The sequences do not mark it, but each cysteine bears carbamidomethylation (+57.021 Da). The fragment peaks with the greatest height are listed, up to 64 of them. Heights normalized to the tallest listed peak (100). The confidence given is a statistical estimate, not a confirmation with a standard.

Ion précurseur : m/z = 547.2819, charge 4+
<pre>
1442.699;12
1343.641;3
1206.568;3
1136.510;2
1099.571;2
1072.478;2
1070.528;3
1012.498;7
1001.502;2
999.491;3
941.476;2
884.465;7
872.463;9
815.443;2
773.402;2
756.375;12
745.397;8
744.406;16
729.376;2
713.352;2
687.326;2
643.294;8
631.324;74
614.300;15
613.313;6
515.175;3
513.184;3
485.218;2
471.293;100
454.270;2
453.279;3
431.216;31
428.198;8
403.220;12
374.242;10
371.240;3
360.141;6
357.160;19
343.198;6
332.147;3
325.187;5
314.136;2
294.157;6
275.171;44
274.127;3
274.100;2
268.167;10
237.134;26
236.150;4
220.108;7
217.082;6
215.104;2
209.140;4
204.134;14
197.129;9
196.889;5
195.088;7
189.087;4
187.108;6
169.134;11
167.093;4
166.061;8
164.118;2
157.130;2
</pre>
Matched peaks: 204.13 y2 +GK, 275.17 y3 +A, 374.24 y4 +V, 471.29 y5 +P, 236.15 y5++, 631.32 y6 +C, 744.41 y7 +I, 815.44 y8 +A, 872.46 y9 +G, 1001.50 y10 +E, 237.13 b2 +VH, 294.16 b3 +G, 431.22 b4 +H, 643.29 b6 +PD, 215.10 b6+++, 756.38 b7 +L, 884.47 b8 +K, 999.49 b9 +D, 1442.70 b14, 187.11 y2-NH3, 454.27 y5-NH3, 614.30 y6-NH3, 1070.53 y11-H2O, 209.14 a2, 403.22 a4, 729.38 p+++, 167.09 int. HG-CO, 169.13 int. PV-CO, 189.09 int. SE-CO, 195.09 int. HG, 197.13 int. PV, 217.08 int. SE, 268.17 int. PVA, 325.19 int. PVAG, 332.15 int. HGH, 343.20 int. KDV, 357.16 int. CPV, 428.20 int. CPVA
Peptide call: VHGHPDLKDVSEGAICPVAGK (prob. 0.99)
Elemental formula: C94H152N28O30S
Calculated mass: 2185.0950 Da
Precursor mass error: +1.6 ppm
Backbone bonds with an ion: 16 of 20
Protein: Uncharacterized protein (SMACR_03617, A0A8S8ZZ68)

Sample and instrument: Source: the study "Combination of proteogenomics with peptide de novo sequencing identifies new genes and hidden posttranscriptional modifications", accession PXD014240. The sample was obtained from Sordaria macrospora. Recorded for this sample: strain: R19027 (wild type); genotype: wild type; genome: PRJNA391581; material: mycelium; time: 7 days; medium: BMM liquid medium; method: trypsin digestion, pH 8. Proteolysis: trypsin.